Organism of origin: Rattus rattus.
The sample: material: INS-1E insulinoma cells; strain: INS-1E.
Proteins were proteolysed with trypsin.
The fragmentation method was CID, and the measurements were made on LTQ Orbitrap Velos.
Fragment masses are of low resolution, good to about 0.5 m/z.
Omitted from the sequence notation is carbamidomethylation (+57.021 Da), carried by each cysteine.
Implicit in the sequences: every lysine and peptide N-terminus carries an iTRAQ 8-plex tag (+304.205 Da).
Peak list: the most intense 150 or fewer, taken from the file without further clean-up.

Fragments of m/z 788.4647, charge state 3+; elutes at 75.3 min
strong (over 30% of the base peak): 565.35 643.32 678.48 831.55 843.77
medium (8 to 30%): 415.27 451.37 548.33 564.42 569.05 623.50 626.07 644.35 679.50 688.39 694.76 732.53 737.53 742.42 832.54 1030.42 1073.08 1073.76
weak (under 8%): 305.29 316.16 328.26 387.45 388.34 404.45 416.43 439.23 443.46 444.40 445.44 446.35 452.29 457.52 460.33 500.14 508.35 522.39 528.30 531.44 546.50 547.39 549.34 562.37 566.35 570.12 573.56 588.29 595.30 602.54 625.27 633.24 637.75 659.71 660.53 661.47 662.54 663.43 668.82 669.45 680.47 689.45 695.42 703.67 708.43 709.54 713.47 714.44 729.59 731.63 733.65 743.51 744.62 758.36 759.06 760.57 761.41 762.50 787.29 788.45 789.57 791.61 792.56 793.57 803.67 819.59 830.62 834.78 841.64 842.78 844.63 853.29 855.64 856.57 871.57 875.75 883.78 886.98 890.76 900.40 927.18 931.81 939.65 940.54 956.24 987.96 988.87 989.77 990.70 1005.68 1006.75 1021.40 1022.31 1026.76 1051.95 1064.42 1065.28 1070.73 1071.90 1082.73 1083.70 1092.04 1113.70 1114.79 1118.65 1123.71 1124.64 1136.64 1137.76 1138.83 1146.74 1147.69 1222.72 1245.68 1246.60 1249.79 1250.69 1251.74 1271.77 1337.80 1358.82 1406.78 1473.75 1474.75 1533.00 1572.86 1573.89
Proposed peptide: VNDVVPW[Dioxidation]VLDVILNK, 85%; anything else, 15%
Mods: dioxidation on W7 | Monoisotopic mass: 2362.3722 Da | Precursor error: +0.0 ppm | Matched intensity: 46% | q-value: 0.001 | Precursor neutral mass: 2362.372 Da | Order not shown by the fragments: V1-V4, P6-W7
Fragment matches:
- y_1, 451.37
- y_2, 565.35
- y_3, 678.48
- y_4, 791.61
- y_6, 1005.68
- y_7, 1118.65
- b_4, 732.53
- b_5, 831.55
- b_7, 1146.74
- b_8, 1245.68
- b_8²⁺, 623.50
- b_10, 1473.75
- b_10²⁺, 737.53
- b_11, 1572.86
- b_12²⁺, 843.77
- y_2-H2O, 547.39
- y_2-NH3, 548.33
- y_3-NH3, 661.47
- b_4-H2O, 714.44
- y_1 isotope, 452.29
- y_2-NH3 isotope, 549.34
- y_2 isotope, 566.35
- y_3-NH3 isotope, 662.54
- y_3 isotope, 679.50
- b_4 isotope, 733.65
- b_5 isotope, 832.54
- y_6 isotope, 1006.75
- b_8 isotope, 1246.60
- b_10 isotope, 1474.75
- b_11 isotope, 1573.89